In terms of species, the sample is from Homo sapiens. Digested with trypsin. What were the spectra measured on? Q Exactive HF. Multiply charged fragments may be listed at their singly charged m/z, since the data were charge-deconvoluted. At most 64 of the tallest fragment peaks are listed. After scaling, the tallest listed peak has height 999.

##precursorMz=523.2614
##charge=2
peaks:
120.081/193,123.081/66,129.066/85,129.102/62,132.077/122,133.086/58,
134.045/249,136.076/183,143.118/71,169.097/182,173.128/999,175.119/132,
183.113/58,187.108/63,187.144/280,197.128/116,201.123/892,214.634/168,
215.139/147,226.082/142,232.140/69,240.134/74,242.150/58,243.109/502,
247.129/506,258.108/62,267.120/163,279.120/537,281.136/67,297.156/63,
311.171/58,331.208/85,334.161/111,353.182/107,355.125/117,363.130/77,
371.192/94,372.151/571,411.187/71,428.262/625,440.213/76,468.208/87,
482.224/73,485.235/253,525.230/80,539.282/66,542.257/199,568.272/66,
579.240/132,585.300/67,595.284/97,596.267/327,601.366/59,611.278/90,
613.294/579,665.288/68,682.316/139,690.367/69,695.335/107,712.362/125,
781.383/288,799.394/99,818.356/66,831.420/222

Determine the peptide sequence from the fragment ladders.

Converting the precursor at m/z 523.2614 (2+) to neutral mass gives 1044.508 Da.

The y series goes from the C-terminus, and its starting value is water plus a proton (19.018):
y1 134.045: +115.027 = D
y2 247.129: +113.084 = L/I
y3 334.161: +87.032 = S
What is left from the last y ion to MH+: 711.35 = a gap, left open

b series | from N-terminus | start H+ (1.007):
b2 243.109: +242.102 = maybe N + Q; order not shown
b3 372.151: +129.042 = E
b4 485.235: +113.084 = L/I
b5 542.257: +57.022 = G
b6 613.294: +71.037 = A
b7 712.362: +99.068 = V
b8 799.394: +87.032 = S
Gap between the last b ion and the whole peptide (MH+, less water): 228.11 = maybe D + L/I, or E + V, or M + P; order not shown

So far the sequence reads [242.102]ELGAVSLD, with masses in place of the unread parts. Any L could be I.

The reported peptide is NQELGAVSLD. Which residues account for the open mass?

- NQ: calculated 242.102, observed 242.102
Peptide mass: 1044.509 Da (calculated).

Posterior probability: 99%
Interpreted peaks:
ion	m/z
y1	134.045
y2	247.129
y3	334.161
b2	243.109
b3	372.151
b4	485.235
b5	542.257
b6	613.294
b7	712.362
b8	799.394
b2-17	226.082
b3-17	355.125
b4-17	468.208
b5-17	525.230
b6-18	595.284
b6-17	596.267
b7-17	695.335
b8-18	781.383
a6	585.300
internal LGA	242.150
internal QEL-18	353.182
internal QEL	371.192